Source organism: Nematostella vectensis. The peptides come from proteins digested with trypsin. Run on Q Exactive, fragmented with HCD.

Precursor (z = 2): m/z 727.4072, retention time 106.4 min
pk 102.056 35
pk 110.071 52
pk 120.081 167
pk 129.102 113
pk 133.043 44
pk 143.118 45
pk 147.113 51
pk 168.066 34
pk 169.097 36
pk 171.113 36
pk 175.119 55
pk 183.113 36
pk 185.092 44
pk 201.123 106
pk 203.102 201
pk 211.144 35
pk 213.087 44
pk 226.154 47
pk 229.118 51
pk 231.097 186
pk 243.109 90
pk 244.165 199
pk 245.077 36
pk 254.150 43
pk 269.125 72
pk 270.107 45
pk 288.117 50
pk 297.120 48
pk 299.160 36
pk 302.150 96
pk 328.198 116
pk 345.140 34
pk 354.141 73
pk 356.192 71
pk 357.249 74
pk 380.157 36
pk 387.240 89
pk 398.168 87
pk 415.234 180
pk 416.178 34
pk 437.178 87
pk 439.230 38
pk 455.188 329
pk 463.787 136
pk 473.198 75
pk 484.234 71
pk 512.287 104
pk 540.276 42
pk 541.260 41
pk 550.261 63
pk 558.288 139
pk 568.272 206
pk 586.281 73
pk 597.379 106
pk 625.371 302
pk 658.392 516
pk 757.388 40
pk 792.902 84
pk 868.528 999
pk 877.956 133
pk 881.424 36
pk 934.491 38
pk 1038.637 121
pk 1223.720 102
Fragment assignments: 147.11 = y_1 +K; 244.17 = y_2 +P; 357.25 = y_3 +L; 658.39 = y_6 +PGF; 868.53 = y_8 +PL; 1038.64 = y_10 +GI; 1223.72 = y_13 +GGA; 231.10 = b_2 +TE; 288.12 = b_3 +G; 345.14 = b_4 +G; 416.18 = b_5 +A; 473.20 = b_6 +G; 586.28 = b_7 +I; 129.10 = y_1-18; 226.15 = y_2-18; 213.09 = b_2-18; 270.11 = b_3-18; 398.17 = b_5-18; 455.19 = b_6-18; 568.27 = b_7-18; 203.10 = a_2; 558.29 = a_7; 143.12 = int. GI-28; 171.11 = int. GI; 211.14 = int. IP; 243.11 = int. GGAG; 302.15 = int. PGF; 415.23 = int. LPGF; 512.29 = int. PLPGF; 625.37 = int. PLPGFL; 102.06 = Imm-E; 120.08 = Imm-F
Candidate: TEGGAGIPLPGFLPK
Estimated confidence: almost certain
PTMs: none
Calculated monoisotopic mass: 1452.7977 Da
Explained intensity: 71%
Backbone bonds with an ion: 10 of 14
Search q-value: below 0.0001
Taxon: Nematostella vectensis